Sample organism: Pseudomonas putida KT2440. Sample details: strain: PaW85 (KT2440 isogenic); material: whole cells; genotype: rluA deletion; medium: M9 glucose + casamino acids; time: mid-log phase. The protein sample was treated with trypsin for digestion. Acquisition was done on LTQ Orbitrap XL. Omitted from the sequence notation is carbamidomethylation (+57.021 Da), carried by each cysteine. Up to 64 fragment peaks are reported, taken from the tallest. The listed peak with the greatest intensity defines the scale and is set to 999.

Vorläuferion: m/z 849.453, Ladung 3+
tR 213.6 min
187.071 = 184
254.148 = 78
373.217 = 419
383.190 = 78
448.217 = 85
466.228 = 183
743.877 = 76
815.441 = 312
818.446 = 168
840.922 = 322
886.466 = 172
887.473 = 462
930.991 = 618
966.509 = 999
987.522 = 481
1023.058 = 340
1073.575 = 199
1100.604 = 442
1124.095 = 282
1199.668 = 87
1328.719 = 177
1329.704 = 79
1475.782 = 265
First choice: EGITTLASGLQFEVLTAGEGAKPTR
Certainty: high, 99%
Elemental formula: C111H184N30O38; Explained intensity: 85%; Backbone bonds with an ion: 15 of 24; Source protein: Peptidyl-prolyl cis-trans isomerase (fklB-I, Q88Q14); Location: 95-119; Protein's organism: Pseudomonas putida
Marked peaks: {"187.07": "b_2", "373.22": "y_3", "383.19": "b_4-H2O", "815.44": "y_8", "886.47": "y_9", "887.47": "y_17^2", "930.99": "y_18^2", "966.51": "y_19^2", "987.52": "y_10", "1023.06": "y_20^2", "1073.58": "y_21^2", "1100.60": "y_11", "1124.10": "y_22^2", "1199.67": "y_12", "1328.72": "y_13", "1475.78": "y_14"}